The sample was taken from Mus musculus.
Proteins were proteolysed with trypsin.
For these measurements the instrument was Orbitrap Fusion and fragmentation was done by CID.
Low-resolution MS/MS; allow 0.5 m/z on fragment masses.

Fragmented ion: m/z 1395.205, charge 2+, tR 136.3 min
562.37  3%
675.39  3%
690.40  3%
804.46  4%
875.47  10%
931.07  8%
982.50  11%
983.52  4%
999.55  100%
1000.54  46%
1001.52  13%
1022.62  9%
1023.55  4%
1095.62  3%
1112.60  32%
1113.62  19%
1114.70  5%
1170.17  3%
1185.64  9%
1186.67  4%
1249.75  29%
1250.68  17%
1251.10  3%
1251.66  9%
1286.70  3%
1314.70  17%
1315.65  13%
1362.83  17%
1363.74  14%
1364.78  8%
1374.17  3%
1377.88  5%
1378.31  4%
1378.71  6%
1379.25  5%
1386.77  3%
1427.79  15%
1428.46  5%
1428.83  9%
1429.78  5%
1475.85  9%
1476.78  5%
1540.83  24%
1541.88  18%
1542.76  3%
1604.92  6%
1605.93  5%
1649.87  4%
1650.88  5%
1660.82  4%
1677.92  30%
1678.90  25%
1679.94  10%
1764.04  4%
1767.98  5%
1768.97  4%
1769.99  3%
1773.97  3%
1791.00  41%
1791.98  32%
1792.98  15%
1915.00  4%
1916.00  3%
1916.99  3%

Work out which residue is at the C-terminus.
R = arginine.

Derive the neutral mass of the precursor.
Taking the proton mass 1.00728 off the m/z and then multiplying by 2 gives 2788.395 Da.

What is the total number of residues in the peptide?
It has 20 residues.

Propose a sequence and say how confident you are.
1. (+304.21)-EQQNAFYEILHLPNLNEEQR, 99%

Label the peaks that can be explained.
y5 (675.39); y8 (999.55); y9 (1112.60); y10 (1249.75); y11 (1362.83); y12 (1475.85); y13 (1604.92); y14 (1767.98); y15 (1915.00); b2 (562.37); b3 (690.40); b4 (804.46); b5 (875.47); b6 (1022.62); b7 (1185.64); b8 (1314.70); b9 (1427.79); b10 (1540.83); b11 (1677.92); b12 (1791.00); y8-NH3 (982.50); y9-NH3 (1095.62); b11-NH3 (1660.82); b12-NH3 (1773.97); a8 (1286.70); a11 (1649.87); y8-NH3 13C (983.52); y8 13C (1000.54); b6 13C (1023.55); y9 13C (1113.62); b7 13C (1186.67); y10 13C (1250.68); b8 13C (1315.65); y11 13C (1363.74); y12 13C (1476.78); b10 13C (1541.88); y13 13C (1605.93); b11 13C (1678.90); y14 13C (1768.97); b12 13C (1791.98); y15 13C (1916.00)

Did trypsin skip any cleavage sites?
It has none.

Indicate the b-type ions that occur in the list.
b2, b3, b4, b5, b6, b7, b8, b9, b10, b11 and b12.

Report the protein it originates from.
Immunoglobulin G-binding protein A (spa, P38507, Staphylococcus aureus), residues 219 to 238.

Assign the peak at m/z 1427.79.
Assignment for m/z 1427.79: b9, i.e. the first 9 residues (EQQNAFYEI), charge 1+.